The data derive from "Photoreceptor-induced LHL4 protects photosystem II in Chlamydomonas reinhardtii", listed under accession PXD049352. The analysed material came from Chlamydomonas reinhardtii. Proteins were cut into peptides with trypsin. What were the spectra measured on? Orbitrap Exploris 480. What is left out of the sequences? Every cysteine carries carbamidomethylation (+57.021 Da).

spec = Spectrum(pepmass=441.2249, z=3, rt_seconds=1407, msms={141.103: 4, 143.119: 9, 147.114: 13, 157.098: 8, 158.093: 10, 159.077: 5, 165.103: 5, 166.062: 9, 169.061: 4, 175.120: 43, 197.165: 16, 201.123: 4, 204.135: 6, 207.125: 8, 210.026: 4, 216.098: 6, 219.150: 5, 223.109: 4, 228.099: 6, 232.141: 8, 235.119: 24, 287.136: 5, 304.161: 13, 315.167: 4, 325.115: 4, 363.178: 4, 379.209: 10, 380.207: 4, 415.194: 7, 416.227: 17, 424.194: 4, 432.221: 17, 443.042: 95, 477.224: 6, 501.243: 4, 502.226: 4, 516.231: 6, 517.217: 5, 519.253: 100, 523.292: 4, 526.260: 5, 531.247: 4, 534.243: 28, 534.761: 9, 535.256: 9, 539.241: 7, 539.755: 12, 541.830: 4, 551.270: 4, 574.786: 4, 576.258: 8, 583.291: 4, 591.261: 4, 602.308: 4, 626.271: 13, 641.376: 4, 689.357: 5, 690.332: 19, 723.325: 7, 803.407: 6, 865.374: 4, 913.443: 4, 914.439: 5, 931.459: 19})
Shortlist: {"GVPHGANGLSQER": "firm"}
Elemental formula: C54H88N20O19 | Mass error: -0.4 ppm | Intensity explained: 52% | Cleavages seen: 9 of 12 | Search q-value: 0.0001 | Source protein: Amine oxidase domain-containing protein (CHLRE_13g587500v5, A0A2K3D0T7) | Position in protein: 527-539 | Residues the ladder does not order: G1-V2, G5-N7
Ion assignments: y1 at 175.120, y2 at 304.161, y3 at 432.221, y4 at 519.253, y6 at 689.357, y9 at 931.459, y10++ at 534.761, y11++ at 583.291, b2 at 157.098, b8 at 690.332, b9 at 803.407, y1-NH3 at 158.093, y2-NH3 at 287.136, y3-NH3 at 415.194, y4-H2O at 501.243, y4-NH3 at 502.226, y9-H2O at 913.443, y9-NH3 at 914.439, internal-LS at 201.123, internal-PH-CO at 207.125, internal-SQ at 216.098, internal-PH at 235.119, internal-PHGA at 363.178, internal-PHGAN at 477.224, internal-PHGANG at 534.243